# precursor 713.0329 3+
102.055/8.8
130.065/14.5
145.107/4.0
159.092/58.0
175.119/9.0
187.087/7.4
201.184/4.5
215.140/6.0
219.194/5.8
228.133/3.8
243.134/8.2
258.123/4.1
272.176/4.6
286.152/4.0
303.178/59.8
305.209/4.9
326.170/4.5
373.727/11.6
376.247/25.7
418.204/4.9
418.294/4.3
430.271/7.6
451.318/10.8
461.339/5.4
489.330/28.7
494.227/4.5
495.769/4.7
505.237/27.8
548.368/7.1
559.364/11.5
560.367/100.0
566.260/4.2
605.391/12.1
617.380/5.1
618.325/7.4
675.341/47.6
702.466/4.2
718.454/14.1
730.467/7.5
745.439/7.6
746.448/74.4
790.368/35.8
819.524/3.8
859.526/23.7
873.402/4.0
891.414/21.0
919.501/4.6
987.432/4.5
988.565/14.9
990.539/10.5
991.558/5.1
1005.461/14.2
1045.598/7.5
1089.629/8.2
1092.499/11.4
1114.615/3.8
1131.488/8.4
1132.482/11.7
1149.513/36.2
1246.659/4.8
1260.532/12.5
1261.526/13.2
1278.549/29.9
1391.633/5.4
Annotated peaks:
imm(E)	102.06
imm(W)	159.09
y1	175.12
internal LE-CO	215.14
internal LE	243.13
internal AW	258.12
y2-NH3	286.15
y2	303.18
b1	376.25
y3	418.20
a2	461.34
b2	489.33
y9-H2O^2	494.23
y4	505.24
b3	560.37
y11-H2O^2	566.26
y5	618.33
y6	675.34
a4	718.45
b4	746.45
y7	790.37
b5	859.53
y8-H2O	873.40
y8	891.41
y9-H2O	987.43
b6	988.57
y9	1005.46
b7	1045.60
y10	1092.50
b8-H2O	1114.62
y11-H2O	1131.49
y11-NH3	1132.48
y11	1149.51
b9	1246.66
y12-H2O	1260.53
y12-NH3	1261.53
y12	1278.55
y13	1391.63
Match: [+304.2054]-ALAWLEGSNTDGLSDQR
ID confidence: very strong
Mods: an iTRAQ 8-plex tag on the N-terminus
Elemental formula: C84[13C]7H145N26[15N]O32
Theoretical neutral mass: 2136.0754 Da
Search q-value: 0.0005
Source protein: Uncharacterized protein (PTTT1_LOCUS39119, A0A8J9X569)
Location: 320-336
Taxon: Phaeodactylum tricornutum

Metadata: This one is from Phaeodactylum tricornutum. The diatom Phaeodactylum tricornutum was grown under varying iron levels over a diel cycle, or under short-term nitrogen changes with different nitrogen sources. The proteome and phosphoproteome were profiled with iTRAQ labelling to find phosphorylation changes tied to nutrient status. Proteins were cut into peptides with trypsin. MS used: LTQ Orbitrap Velos.